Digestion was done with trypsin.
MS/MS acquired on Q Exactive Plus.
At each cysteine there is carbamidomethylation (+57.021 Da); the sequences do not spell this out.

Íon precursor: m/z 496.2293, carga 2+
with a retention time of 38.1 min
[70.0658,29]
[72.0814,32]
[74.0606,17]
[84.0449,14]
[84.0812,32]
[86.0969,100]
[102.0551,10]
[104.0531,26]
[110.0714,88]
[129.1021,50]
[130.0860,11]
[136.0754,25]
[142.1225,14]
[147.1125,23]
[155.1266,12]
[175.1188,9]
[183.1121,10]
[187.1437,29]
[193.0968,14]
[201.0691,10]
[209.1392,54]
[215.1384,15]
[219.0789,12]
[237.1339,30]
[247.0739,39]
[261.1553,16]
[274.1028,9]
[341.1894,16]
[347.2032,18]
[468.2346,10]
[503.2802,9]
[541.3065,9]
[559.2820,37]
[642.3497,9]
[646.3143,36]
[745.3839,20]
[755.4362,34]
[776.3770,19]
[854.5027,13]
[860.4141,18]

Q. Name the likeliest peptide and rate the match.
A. MDVSPDATR [high, 99%]

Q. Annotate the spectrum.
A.
* 175.1188 = y1
* 347.2032 = y3
* 559.2820 = y5
* 646.3143 = y6
* 745.3839 = y7
* 860.4141 = y8
* 247.0739 = b2
* 219.0789 = a2
* 70.0658 = imm. P
* 72.0814 = imm. V
* 74.0606 = imm. T
* 104.0531 = imm. M

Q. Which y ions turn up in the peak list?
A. y1, y3, y5, y6, y7 and y8.

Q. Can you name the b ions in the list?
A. b2.